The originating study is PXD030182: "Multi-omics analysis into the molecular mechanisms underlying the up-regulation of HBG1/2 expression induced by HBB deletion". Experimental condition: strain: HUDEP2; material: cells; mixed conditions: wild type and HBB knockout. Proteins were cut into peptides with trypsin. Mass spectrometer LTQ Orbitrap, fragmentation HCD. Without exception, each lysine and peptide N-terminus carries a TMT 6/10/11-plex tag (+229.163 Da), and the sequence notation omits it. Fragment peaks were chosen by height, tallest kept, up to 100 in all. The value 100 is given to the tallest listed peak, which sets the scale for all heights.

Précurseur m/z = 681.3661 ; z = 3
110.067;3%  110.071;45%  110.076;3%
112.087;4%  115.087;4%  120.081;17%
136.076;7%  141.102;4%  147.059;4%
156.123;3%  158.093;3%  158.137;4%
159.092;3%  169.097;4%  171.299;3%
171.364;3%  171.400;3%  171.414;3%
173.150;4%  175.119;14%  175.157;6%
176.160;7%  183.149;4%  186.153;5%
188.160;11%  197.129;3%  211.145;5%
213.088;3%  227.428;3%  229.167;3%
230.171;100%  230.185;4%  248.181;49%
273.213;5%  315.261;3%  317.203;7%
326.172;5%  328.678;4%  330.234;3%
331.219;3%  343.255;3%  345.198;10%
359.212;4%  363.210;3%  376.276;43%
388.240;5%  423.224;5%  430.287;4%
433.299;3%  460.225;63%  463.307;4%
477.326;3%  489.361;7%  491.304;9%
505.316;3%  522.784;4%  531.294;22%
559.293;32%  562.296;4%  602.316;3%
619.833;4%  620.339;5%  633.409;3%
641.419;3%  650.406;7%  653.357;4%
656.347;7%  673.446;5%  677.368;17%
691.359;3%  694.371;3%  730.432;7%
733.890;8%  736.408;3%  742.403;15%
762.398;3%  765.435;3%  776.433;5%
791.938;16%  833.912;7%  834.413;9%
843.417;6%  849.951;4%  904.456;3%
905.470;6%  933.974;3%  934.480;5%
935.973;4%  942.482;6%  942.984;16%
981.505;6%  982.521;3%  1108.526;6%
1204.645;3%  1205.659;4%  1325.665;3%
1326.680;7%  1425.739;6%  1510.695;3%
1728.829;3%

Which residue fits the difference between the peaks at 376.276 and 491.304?
Peak-to-peak difference 115.028; matches aspartate (D), residue mass 115.027.

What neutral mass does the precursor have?
Computed: 2041.076 Da. Method: (m/z − 1.00728) × 3.

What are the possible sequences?
DDVPPLDREVGEDK
Reliability: high, 99%

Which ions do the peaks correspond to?
112.087 [Imm-R-NH3]; 230.171 [tag ion]; 317.203 [a1]; 326.172 [int. PLD]; 345.198 [b1]; 376.276 [y1]; 423.224 [int. PPLD]; 460.225 [b2]; 491.304 [y2]; 522.784 [y7-NH3++]; 531.294 [y7++]; 559.293 [b3]; 656.347 [b4]; 677.368 [y4]; 733.890 [y11-NH3++]; 742.403 [y11++]; 776.433 [y5]; 791.938 [y12++]; 833.912 [b13++]; 834.413 [b13++ 13C]; 981.505 [b7]

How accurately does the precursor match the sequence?
The deviation from the calculated m/z of 681.3651 is +1.5 ppm.